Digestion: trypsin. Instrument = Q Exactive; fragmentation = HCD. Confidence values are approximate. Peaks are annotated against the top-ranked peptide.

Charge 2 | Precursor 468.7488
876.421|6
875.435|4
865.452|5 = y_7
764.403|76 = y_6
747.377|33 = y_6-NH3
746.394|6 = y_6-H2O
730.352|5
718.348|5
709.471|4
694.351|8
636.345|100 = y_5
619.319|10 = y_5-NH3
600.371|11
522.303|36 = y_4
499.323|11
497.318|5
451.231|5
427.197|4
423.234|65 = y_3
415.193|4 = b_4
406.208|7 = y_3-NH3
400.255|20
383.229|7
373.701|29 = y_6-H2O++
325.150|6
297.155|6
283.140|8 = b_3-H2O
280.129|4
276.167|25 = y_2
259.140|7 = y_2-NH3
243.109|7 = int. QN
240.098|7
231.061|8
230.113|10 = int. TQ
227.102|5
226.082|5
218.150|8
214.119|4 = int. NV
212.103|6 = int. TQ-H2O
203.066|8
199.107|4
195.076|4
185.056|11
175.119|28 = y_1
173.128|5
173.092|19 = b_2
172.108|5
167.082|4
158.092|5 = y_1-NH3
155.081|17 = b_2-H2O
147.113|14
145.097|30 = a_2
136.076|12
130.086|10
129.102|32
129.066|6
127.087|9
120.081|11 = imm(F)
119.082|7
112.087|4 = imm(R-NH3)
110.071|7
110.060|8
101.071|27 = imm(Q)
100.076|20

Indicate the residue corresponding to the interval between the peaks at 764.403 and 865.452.
Here the gap is 101.049, a match for threonine (T) with its residue mass of 101.048.

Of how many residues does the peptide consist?
The peptide is 8 residues long.

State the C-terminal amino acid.
Arginine [R].

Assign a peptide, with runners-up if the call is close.
ATQNVFTR, near certain, 99%

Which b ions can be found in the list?
b2 and b4.